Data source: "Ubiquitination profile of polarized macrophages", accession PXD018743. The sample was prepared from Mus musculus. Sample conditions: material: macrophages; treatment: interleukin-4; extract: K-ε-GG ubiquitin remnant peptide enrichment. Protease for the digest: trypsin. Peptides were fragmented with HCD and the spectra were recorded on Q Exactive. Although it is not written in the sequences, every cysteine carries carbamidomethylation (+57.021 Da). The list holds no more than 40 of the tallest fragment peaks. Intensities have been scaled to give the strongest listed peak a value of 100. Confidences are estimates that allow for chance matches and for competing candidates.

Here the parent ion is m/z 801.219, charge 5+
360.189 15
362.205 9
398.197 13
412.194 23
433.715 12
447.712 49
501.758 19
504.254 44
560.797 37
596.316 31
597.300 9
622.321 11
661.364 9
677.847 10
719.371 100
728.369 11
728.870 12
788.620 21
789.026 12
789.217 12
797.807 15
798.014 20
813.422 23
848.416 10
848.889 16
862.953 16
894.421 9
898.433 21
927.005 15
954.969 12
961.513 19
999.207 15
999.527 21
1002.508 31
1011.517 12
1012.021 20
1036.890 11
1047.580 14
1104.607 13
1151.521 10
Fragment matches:
- y3, 362.21
- y5, 622.32
- y6, 719.37
- y6²⁺, 360.19
- y7, 848.42
- y10, 1151.52
- y15²⁺, 848.89
- y16²⁺, 898.43
- y17²⁺, 954.97
- y18²⁺, 1011.52
- y26³⁺, 961.51
- y27³⁺, 999.21
- y28³⁺, 1036.89
- b7²⁺, 412.19
- b8, 894.42
- b8²⁺, 447.71
- b9²⁺, 504.25
- b10²⁺, 560.80
- b11²⁺, 596.32
- b12²⁺, 677.85
- b13²⁺, 728.37
- b15²⁺, 813.42
- b16²⁺, 862.95
- b17²⁺, 927.01
- b19²⁺, 1047.58
- y18-H2O²⁺, 1002.51
- p-NH3⁵⁺, 797.81
- b13²⁺+i, 728.87
- p-NH3⁵⁺+i, 798.01
- y18²⁺+i, 1012.02
Peptide matches:
1) NGQTREHALLAYTLGVKQLIVGVNKM[Oxidation]DSTEPPYSQK - 0.99
Modified residues: oxidation on M26; Formula: C175H285N49O56S; Bond coverage: 19 of 35; From protein: Elongation factor 1-alpha 1 (Eef1a1, P10126); Protein's organism: Mus musculus; Precursor neutral mass: 4001.059 Da; Stretches of unproven order: N1-H7, L14-G15, G22-M26, D27-T29, P32-Y33, S34-K36